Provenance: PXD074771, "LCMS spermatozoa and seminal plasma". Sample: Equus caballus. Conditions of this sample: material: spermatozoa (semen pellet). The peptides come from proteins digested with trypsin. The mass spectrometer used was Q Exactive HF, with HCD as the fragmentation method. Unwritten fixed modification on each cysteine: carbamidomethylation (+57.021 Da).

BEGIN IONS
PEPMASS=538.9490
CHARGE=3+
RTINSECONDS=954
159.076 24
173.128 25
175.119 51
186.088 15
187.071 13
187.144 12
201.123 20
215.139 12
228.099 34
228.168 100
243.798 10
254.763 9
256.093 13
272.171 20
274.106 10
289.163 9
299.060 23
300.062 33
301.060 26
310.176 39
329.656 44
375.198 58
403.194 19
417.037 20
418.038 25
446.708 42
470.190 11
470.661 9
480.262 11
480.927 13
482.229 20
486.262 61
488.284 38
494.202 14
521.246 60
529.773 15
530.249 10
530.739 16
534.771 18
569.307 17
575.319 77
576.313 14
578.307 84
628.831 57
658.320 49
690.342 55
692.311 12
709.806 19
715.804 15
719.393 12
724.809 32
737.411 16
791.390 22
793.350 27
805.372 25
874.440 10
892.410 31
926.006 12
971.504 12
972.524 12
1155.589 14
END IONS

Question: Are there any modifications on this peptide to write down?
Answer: No.

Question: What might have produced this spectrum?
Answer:
1. ASSLTPSPHTQHVPR | 0.99

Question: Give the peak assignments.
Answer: 175.119 = y_1, 272.171 = y_2, 737.411 = y_6, 971.504 = y_8, 486.262 = y_8^2, 529.773 = y_9^2, 1155.589 = y_10, 578.307 = y_10^2, 628.831 = y_11^2, 159.076 = b_2, 719.393 = y_6-H2O, 569.307 = y_10-H2O^2, 228.099 = b_3-H2O

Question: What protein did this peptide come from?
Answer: Uncharacterized protein (A0A9L0RLM6), residues 69 to 83.

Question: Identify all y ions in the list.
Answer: y1, y2, y6, y8, y9, y10 and y11.

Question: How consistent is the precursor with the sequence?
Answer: With a calculated m/z of 538.9497, the error comes to -1.4 ppm.

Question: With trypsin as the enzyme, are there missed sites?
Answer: The peptide contains none.